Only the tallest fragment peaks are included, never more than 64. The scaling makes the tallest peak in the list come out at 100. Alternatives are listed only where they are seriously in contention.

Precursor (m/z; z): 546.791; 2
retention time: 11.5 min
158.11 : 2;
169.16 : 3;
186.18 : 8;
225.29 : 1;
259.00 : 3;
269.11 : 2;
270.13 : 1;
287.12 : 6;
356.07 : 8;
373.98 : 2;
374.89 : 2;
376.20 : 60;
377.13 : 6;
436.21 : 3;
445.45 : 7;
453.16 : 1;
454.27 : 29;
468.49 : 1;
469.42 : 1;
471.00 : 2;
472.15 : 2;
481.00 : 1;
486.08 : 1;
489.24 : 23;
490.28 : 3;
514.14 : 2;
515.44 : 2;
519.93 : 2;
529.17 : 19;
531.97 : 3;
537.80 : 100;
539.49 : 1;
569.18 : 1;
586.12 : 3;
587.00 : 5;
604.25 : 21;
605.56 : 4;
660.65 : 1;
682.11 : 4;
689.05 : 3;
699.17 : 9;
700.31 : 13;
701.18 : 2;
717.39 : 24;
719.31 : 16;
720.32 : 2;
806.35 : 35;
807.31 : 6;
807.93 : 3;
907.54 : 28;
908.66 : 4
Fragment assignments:
376.20 y1
719.31 y4
806.35 y5
907.54 y6
454.27 y6²⁺
186.18 b2
287.12 b3
373.98 b4
717.39 b7
169.16 b2-NH3
269.11 b3-H2O
356.07 b4-H2O
586.12 b6-H2O
699.17 b7-H2O
700.31 b7-NH3
259.00 a3
489.24 b5 or y2
604.25 b6 or y3
537.80 precursor-H2O²⁺
377.13 y1 isotope
701.18 b7-NH3 isotope
720.32 y4 isotope
807.31 y5 isotope
908.66 y6 isotope
Top hit: NATSDDIK(+229.16)
How sure: almost certain
Other candidates: none
Modifications: a TMT 6/10/11-plex tag on K8
Elemental formula: C42[13C]4H78N11[15N]O18
Bonds covered: 4 of 7
Neutral mass: 1091.567 Da
Residues the ladder does not order: N1-A2, D5-I7

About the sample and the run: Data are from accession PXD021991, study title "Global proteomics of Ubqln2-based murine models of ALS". Species listed for the study: Homo sapiens and Mus musculus. Sample details: material: hippocampus; tmt channels: Ubqln2 knockout and wild type littermates mixed; method: TMT10-plex SPS-MS3, Orbitrap Fusion; fraction: 4. The sample was digested using trypsin. The spectra were recorded with CID fragmentation. Expect fragment mass errors of up to 0.5 m/z.